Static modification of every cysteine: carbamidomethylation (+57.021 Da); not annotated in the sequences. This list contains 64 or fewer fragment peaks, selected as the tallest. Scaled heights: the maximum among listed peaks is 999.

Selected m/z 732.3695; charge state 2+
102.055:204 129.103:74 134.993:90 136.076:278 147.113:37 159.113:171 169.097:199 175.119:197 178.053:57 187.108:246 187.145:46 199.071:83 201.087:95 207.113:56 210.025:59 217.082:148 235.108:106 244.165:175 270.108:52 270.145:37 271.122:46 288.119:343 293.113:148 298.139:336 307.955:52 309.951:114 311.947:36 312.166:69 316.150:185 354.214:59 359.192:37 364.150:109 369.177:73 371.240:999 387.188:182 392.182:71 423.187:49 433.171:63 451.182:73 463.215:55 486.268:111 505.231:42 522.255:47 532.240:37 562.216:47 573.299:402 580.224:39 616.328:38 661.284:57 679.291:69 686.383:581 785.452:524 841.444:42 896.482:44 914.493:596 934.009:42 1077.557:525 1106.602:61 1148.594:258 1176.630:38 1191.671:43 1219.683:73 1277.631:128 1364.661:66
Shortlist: {"VSEAYEVLSDPVR": "99%"}
Modifications: none | Elemental formula: C64H102N16O23 | Calculated monoisotopic mass: 1462.7304 Da | Precursor mass error: -4.0 ppm | Matched intensity: 83% | Cleavages seen: 11 of 12 | From protein: Dnaj-like protein (LtaPh_3011400, A0A640KMY6) | Protein positions: 117-129 | Taxon: Leishmania tarentolae | Residues the ladder does not order: P11-V12
Explained peaks: 175.119 [y1] | 371.240 [y3] | 486.268 [y4] | 573.299 [y5] | 686.383 [y6] | 785.452 [y7] | 914.493 [y8] | 1077.557 [y9] | 1148.594 [y10] | 1277.631 [y11] | 1364.661 [y12] | 187.108 [b2] | 316.150 [b3] | 387.188 [b4] | 679.291 [b6] | 354.214 [y3-NH3] | 896.482 [y8-H2O] | 169.097 [b2-H2O] | 298.139 [b3-H2O] | 369.177 [b4-H2O] | 532.240 [b5-H2O] | 661.284 [b6-H2O] | 159.113 [a2] | 359.192 [a4] | 199.071 [internal SE-H2O] | 201.087 [internal EA] | 207.113 [internal AY-CO] | 217.082 [internal SE] | 235.108 [internal AY] | 270.108 [internal SEA-H2O] | 288.119 [internal SEA] | 293.113 [internal YE] | 364.150 [internal EAY] | 392.182 [internal YEV] | 451.182 [internal SEAY] | 102.055 [imm. E] | 136.076 [imm. Y]

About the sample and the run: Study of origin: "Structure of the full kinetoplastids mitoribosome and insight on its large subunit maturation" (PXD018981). The study's record names Leishmania tarentolae and Trypanosoma cruzi cruzi. The peptides result from digestion with trypsin. The instrument was Q Exactive, and the fragmentation method was HCD.